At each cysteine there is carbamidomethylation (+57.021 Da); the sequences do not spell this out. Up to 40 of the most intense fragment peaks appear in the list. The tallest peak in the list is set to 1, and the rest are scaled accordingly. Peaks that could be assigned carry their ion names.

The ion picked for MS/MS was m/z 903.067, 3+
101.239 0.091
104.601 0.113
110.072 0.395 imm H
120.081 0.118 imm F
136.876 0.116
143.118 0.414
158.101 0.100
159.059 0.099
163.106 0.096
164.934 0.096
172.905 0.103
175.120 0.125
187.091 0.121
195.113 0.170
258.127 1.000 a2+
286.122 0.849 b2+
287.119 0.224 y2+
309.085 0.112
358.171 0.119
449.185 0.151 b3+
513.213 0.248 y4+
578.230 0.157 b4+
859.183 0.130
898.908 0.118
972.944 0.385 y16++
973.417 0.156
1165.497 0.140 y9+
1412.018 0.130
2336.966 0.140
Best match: (+26)-VCYEGQPVGEFIHCLQNHPEHM, 40%
Measured neutral mass: 2706.179 Da

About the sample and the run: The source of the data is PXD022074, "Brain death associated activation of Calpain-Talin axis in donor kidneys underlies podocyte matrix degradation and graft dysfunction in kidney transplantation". Sample: Homo sapiens. Sample conditions: run type: fraction series; material: kidney cortex biopsy, pooled; fraction: gel slice 16. The peptides come from proteins digested with trypsin. MS used: Q Exactive HF.